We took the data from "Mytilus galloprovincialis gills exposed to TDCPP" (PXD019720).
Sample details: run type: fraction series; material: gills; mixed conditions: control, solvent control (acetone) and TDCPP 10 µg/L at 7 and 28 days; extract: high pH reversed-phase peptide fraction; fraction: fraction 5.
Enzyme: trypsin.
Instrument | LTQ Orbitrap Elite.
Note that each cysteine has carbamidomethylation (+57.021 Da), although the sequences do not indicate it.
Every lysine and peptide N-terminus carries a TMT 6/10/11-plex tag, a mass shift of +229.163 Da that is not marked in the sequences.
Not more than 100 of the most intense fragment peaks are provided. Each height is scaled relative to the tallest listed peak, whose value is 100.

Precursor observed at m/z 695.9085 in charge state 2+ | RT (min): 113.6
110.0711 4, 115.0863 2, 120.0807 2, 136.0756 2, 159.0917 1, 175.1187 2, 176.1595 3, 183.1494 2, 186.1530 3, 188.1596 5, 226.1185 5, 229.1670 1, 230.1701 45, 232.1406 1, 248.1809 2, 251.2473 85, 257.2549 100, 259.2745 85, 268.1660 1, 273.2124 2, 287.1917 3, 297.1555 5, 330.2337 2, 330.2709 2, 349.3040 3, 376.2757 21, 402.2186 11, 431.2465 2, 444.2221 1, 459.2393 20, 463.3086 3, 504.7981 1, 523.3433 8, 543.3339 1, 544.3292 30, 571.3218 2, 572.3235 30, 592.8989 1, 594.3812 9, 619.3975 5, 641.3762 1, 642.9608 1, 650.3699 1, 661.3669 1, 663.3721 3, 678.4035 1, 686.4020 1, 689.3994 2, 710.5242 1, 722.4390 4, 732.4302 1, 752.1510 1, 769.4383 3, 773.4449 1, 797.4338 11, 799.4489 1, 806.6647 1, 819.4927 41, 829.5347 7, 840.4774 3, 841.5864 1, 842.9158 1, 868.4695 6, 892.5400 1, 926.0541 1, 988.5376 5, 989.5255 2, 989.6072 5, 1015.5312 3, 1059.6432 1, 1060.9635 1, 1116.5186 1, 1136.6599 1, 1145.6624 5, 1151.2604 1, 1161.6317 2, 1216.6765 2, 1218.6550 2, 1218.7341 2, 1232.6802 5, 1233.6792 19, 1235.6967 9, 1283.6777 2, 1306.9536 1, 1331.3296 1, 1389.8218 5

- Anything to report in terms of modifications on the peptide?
  The answer is no.

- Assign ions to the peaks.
  y1 376.2757 | y2 523.3433 | y3 594.3812 | y4 722.4390 | y5 819.4927 | b1 287.1917 | b2 402.2186 | b3 459.2393 | b4 572.3235 | b6 797.4338 | b7 868.4695 | b8 1015.5312 | a3 431.2465 | a4 544.3292 | a6 769.4383 | a7 840.4774 | int(GLP) 268.1660 | int(PQA) 297.1555 | int(PQAF) 444.2221 | imm. F 120.0807 | tag ion 230.1701

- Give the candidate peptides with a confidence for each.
  GDGLPQAFK
Assignment confidence: confident, 99%
Runners-up: n/a

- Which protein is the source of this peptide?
  Uncharacterized protein (MGAL_10B063965, A0A8B6E9W8), residues 113 to 121.

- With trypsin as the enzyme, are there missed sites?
  No missed sites.

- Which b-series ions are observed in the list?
  b1, b2, b3, b4, b6, b7 and b8.

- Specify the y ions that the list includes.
  y1, y2, y3, y4 and y5.